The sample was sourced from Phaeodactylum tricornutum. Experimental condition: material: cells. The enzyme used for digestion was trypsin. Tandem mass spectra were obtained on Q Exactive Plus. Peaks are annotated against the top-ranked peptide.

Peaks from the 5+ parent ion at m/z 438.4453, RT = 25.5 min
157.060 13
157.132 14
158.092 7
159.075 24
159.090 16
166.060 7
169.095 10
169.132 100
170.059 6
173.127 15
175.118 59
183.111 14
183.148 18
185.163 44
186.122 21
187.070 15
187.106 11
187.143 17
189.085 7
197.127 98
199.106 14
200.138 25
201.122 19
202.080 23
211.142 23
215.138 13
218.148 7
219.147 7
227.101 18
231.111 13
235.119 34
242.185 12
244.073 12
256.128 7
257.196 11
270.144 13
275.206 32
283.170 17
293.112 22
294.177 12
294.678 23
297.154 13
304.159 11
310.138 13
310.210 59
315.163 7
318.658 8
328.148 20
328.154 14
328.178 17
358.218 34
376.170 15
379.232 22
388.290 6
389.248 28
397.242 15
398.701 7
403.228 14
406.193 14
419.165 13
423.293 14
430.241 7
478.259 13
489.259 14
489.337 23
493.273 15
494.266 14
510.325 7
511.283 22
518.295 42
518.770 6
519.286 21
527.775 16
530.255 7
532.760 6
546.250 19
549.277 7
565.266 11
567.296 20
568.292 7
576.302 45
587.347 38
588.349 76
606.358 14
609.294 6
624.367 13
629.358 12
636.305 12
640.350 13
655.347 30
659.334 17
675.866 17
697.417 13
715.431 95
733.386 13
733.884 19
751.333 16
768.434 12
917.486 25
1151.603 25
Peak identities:
275.21 y2+
388.29 y3+
489.34 y4+
715.43 y6+
358.22 y6++
917.49 y8+
527.78 y9++
1151.60 y10+
576.30 y10++
640.35 y11++
675.87 y12++
733.39 y13++
489.26 y13+++
211.14 b2+
310.21 b3+
423.29 b4+
510.33 b5+
624.37 b6+
257.20 y2-H2O+
697.42 y6-H2O+
518.77 y9-H2O++
606.36 b6-H2O+
183.15 a2+
297.15 internal ISN-H2O
310.14 internal PET-H2O
315.16 internal ISN
328.15 internal PET
397.24 internal PVIS
511.28 internal PVISN
733.88 y13++ isotope
Candidate: IPVISNVDAKPHSDPETIKK
Estimated confidence: 99%
Modified residues: none
Theoretical neutral mass: 2187.1899 Da
Error: +0.1 ppm
Measured neutral mass: 2187.190 Da